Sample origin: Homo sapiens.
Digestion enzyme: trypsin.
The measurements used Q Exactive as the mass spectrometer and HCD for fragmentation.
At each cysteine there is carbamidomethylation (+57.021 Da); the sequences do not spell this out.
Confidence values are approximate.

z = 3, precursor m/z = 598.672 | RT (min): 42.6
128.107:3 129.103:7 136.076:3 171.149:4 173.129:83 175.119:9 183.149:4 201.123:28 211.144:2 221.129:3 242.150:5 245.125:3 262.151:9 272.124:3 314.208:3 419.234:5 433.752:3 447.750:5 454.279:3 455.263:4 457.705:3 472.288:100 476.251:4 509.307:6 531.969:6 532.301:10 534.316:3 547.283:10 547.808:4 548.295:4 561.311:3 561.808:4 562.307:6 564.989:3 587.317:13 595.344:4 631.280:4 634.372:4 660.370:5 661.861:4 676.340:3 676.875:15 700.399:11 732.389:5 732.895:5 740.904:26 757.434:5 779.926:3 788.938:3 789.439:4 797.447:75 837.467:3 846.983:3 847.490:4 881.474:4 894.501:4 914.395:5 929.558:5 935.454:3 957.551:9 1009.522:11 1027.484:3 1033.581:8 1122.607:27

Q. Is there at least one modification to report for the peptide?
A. No, there is none to report.

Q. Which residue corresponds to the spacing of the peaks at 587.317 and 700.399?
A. Gap of 113.082 observed, consistent with residue mass 113.084 for leucine or isoleucine (L/I).

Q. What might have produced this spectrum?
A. TVLQYRPVHIDPISR
Match probability: 99%

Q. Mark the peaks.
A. 136.076 immonium Y; 173.129 a2; 175.119 y1; 183.149 internal-PI-CO; 201.123 b2; 211.144 internal-PI; 242.150 internal-LQ; 245.125 y2-NH3; 262.151 y2; 314.208 b3; 419.234 y7(2+); 454.279 y4-H2O; 455.263 y4-NH3; 472.288 y4; 531.969 y13(3+); 532.301 y13(3+) 13C; 547.808 b9(2+); 561.311 internal-LQYR; 564.989 y14(3+); 587.317 y5; 595.344 y10(2+); 661.861 b11(2+); 676.875 y11(2+); 700.399 y6; 732.389 y12-NH3(2+); 732.895 y12-NH3(2+) 13C; 740.904 y12(2+); 788.938 y13-NH3(2+); 789.439 y13-NH3(2+) 13C; 797.447 y13(2+); 846.983 y14(2+); 847.490 y14(2+) 13C; 929.558 a8; 957.551 b8; 1033.581 y9